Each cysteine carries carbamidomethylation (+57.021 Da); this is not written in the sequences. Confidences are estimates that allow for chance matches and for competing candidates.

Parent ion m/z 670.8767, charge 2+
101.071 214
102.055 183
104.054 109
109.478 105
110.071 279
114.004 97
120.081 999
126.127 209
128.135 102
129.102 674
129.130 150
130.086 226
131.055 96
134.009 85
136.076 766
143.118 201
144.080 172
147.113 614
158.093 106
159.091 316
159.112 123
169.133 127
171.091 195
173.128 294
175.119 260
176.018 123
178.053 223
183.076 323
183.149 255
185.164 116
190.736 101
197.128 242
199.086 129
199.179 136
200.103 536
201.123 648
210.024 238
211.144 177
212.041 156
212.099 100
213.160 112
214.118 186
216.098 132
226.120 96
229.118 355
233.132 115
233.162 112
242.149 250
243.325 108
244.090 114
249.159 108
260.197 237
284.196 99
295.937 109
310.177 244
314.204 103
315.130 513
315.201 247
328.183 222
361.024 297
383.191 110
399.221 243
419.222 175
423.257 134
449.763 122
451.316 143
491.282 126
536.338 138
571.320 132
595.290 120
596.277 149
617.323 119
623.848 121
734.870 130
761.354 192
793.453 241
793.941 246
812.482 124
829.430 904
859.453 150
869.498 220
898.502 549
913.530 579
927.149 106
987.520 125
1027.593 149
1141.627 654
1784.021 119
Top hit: AQDITYLLLYK [secure, 99%]
Modified residues: none; Molecular formula: C64H101N13O18; Explained intensity: 30%; Bonds covered: 8 of 10; Taxon: Mus musculus; Residues the ladder does not order: A1-Q2, Y6-L7
Peak annotations:
101.071	imm(Q)
129.102	y1-H2O
130.086	y1-NH3
136.076	imm(Y)
147.113	y1
183.076	b2-NH3
200.103	b2
310.177	y2
315.130	b3
423.257	y3
491.282	int. ITYL
536.338	y4
571.320	y9²⁺
812.482	y6
913.530	y7
1141.627	y9

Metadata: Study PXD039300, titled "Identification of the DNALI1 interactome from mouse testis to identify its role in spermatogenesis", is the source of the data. The sample derives from Mus musculus. Anti-DNALI1 immunoprecipitation from mouse testis was analysed by LC-MS/MS to identify DNALI1-interacting proteins during spermatogenesis. Testis from Dnali1 knockout mice served as the negative control for the wild-type pull-down. Experimental condition: material: testis; genotype: Dnali1 knockout; treatment: anti-DNALI1 immunoprecipitation; extract: anti-DNALI1 immunoprecipitate; method: Orbitrap Fusion HCD DDA. The protease here was trypsin. Note that fragments of known charge are reported as if singly charged.